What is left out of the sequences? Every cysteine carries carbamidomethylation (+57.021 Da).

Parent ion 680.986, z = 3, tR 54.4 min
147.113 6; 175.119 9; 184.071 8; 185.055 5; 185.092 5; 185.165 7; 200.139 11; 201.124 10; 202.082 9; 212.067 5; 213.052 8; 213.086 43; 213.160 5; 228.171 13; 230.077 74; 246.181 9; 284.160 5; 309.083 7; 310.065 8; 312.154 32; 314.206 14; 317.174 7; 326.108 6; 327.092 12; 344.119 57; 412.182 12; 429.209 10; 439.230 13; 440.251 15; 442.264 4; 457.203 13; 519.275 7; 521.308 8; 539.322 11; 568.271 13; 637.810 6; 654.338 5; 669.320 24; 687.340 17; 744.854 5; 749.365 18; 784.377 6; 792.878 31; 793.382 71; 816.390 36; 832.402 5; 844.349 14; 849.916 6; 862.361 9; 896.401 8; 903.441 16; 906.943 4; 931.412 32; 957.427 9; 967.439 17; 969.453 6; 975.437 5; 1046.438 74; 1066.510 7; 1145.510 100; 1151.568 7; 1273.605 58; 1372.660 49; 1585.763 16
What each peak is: 175.119 -> y1, 439.230 -> y3, 568.271 -> y4, 669.320 -> y5, 816.390 -> y6, 931.412 -> y7, 1046.438 -> y8, 1145.510 -> y9, 1273.605 -> y10, 792.878 -> y13++, 230.077 -> b2, 344.119 -> b3, 457.203 -> b4, 212.067 -> b2-H2O, 213.052 -> b2-NH3, 326.108 -> b3-H2O, 327.092 -> b3-NH3, 202.082 -> a2, 429.209 -> a4, 185.092 -> internal PD-CO, 213.086 -> internal PD, 228.171 -> internal VK, 312.154 -> internal PDV, 440.251 -> internal PDVK, 442.264 -> internal DVKV, 539.322 -> internal PDVKV
Sequence: NDNIPDVKVDDFTETYR, 0.99
Theoretical neutral mass: 2039.9436 Da | Matched intensity: 62% | Bond coverage: 12 of 16 | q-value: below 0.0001 | Protein match: Ketoreductase domain-containing protein (SMACR_05535, A0A8S8ZXI2) | Protein positions: 108-124 | Precursor neutral mass: 2039.936 Da
Looks chimeric with: VLDM[Oxidation]QDGSIVAM[Oxidation]TETGDVK (3+, m/z 680.99): 147.113 -> y1, 213.160 -> b2, 246.181 -> y2, 519.275 -> y5, 749.365 -> y7, 862.361 -> b8, 896.401 -> y8, 967.439 -> y9, 1066.510 -> y10

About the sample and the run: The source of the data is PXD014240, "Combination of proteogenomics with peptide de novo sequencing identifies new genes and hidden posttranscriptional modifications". Sample from Sordaria macrospora. Experimental condition: strain: R19027 (wild type); genotype: wild type; genome: PRJNA391581; material: mycelium; time: 7 days; medium: BMM liquid medium; method: trypsin digestion, pH 8. Proteins were cut into peptides with trypsin.